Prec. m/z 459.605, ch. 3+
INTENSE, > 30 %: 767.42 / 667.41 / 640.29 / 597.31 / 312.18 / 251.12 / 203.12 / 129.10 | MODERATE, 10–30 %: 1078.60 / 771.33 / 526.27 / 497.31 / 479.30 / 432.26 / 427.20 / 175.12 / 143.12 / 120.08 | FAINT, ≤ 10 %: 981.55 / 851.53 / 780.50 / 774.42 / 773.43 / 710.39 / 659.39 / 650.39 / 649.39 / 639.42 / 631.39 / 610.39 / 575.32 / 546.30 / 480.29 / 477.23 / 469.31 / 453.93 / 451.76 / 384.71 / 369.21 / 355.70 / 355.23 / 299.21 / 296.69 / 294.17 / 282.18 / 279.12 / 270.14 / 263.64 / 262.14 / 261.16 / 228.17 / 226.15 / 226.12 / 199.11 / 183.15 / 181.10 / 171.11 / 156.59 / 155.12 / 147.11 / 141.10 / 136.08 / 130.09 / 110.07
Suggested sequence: KVAPTIGIAVDHR (99%)
Modifications: none
Elemental formula: C61H105N19O17
Calculated monoisotopic mass: 1375.7936 Da
Share of listed intensity explained: 61%
Bond coverage: 11 of 12
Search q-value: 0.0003
Protein match: 60S ribosomal protein L13 (NEMVEDRAFT_v1g242697, A7S405)
Protein positions: 89-101
Species: Nematostella vectensis
Neutral mass: 1375.793 Da
Order taken from the database: K1-V2
Peak annotations:
110.07 → imm H
141.10 → b3-H2O(2+)
143.12 → internal VA-CO
156.59 → y2(2+)
171.11 → internal VA
175.12 → y1
181.10 → internal PT-H2O
199.11 → internal PT
228.17 → b2
263.64 → y4(2+)
270.14 → internal APT
282.18 → b3-NH3
294.17 → y2-H2O
296.69 → b6-H2O(2+)
299.21 → b3
312.18 → y2
355.23 → internal IGIA
355.70 → y6(2+)
369.21 → internal VAPT
427.20 → y3
453.93 → p-NH3(3+)
469.31 → a5
479.30 → b5-H2O
497.31 → b5
526.27 → y4
575.32 → y11(2+)
597.31 → y5
610.39 → b6
639.42 → a7
650.39 → b7-NH3
667.41 → b7
710.39 → y6
767.42 → y7
780.50 → b8
851.53 → b9
981.55 → y9
1078.60 → y10

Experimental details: Sample organism: Nematostella vectensis. The protein sample was treated with trypsin for digestion. The instrument in this experiment was Q Exactive. Processing: isotope clusters collapsed and converted to charge 1; other peaks left as measured.